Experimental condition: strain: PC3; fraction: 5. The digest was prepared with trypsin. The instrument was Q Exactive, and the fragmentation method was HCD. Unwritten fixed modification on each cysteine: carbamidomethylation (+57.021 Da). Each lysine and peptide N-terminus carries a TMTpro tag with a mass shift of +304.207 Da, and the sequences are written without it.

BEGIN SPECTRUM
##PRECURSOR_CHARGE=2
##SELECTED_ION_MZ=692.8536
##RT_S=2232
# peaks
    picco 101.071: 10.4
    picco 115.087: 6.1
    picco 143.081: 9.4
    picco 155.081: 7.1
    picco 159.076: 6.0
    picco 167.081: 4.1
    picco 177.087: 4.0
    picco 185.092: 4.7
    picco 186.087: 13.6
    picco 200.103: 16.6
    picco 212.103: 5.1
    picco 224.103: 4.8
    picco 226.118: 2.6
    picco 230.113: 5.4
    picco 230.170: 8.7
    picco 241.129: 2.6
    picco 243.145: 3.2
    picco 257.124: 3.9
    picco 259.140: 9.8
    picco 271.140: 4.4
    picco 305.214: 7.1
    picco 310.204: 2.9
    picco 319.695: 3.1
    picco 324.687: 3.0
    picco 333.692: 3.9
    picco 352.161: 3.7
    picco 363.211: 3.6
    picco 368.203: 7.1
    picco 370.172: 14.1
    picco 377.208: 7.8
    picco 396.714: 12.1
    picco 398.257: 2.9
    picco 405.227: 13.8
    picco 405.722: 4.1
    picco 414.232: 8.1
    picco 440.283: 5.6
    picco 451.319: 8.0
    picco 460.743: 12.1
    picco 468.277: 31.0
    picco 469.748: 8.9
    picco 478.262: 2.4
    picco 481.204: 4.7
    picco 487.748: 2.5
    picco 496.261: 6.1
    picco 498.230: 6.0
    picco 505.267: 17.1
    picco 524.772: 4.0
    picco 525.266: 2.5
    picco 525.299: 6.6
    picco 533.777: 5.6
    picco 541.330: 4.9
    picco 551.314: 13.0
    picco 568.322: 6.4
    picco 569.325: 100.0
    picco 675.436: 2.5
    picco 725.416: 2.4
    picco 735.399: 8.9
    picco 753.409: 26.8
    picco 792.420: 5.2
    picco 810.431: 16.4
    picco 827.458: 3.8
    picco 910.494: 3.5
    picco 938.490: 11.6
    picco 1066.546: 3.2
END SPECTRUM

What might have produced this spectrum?
YTPSGQAGAAAS (almost certain, 99%)

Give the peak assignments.
101.071 immonium Q; 115.087 AA-CO internal; 143.081 AA internal; 159.076 y2-H2O; 167.081 PS-H2O internal; 177.087 y2; 185.092 PS internal; 186.087 GQ internal; 200.103 QA internal; 230.113 y3-H2O; 257.124 GQA internal; 271.140 AGAA internal; 305.214 tag ion; 370.172 PSGQ internal; 440.283 a1; 468.277 b1; 498.230 PSGQAG internal; 541.330 a2; 551.314 b2-H2O; 569.325 b2; 725.416 a4; 735.399 b4-H2O; 753.409 b4; 792.420 b5-H2O; 810.431 b5; 910.494 a6; 938.490 b6; 1066.546 b8

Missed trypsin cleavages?
No missed sites.

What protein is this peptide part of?
Fructose-bisphosphate aldolase A (ALDOA, P04075), residues 343 to 354.